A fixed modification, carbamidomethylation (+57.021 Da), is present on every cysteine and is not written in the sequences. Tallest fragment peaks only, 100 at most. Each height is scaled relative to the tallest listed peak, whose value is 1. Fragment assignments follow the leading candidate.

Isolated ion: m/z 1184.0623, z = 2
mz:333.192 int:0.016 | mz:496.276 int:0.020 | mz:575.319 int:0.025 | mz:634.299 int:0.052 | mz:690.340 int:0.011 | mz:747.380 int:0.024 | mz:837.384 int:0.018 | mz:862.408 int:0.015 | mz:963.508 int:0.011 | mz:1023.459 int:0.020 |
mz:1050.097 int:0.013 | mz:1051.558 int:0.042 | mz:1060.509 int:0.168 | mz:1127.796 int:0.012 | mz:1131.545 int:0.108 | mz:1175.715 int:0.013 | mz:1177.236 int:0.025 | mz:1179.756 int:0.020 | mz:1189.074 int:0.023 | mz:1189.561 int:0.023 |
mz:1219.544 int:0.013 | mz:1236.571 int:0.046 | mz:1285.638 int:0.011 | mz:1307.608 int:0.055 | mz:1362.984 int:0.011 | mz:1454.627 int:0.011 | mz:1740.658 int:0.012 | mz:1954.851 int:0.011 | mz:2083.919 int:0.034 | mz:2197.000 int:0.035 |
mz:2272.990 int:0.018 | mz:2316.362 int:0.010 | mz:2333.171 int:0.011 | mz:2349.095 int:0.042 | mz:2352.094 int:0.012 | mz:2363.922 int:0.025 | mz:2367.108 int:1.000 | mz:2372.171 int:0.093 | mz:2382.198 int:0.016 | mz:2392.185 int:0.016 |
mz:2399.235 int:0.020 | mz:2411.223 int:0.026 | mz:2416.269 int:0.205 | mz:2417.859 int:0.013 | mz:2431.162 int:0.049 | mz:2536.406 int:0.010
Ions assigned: 333.192 = y2 | 575.319 = b5 | 634.299 = y4 | 690.340 = b6 | 747.380 = y5 | 837.384 = b7 | 862.408 = y6 | 1023.459 = b8 | 1060.509 = y8 | 1131.545 = y9 | 1219.544 = b10-NH3 | 1236.571 = b10 | 1307.608 = b11 | 2083.919 = y16 | 2197.000 = y17 | 2367.108 = prec
Likeliest peptide: GILQYDM[+15.9949]WNVAPTDLWDWK [99%]
Mods: oxidation on M7
Molecular formula: C111H155N25O31S
Intensity explained: 67%
Cleavages seen: 12 of 18
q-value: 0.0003
Species: Mus musculus
Residues the ladder does not order: G1-I2, Q4-Y5, N9-V10, P12-T13, W16-D17, W18-K19

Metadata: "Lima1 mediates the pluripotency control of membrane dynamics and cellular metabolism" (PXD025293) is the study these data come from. The analysed material came from Mus musculus. Sample details: treatment: proximity-dependent biotinylation of Lima1 interactors; extract: anti-biotin antibody enrichment of biotinylated peptides. Peptides were generated by digestion with trypsin. Spectra from timsTOF Pro. Peaks come from MaxQuant's processed lists, in which most multiply charged fragments are given as 1+.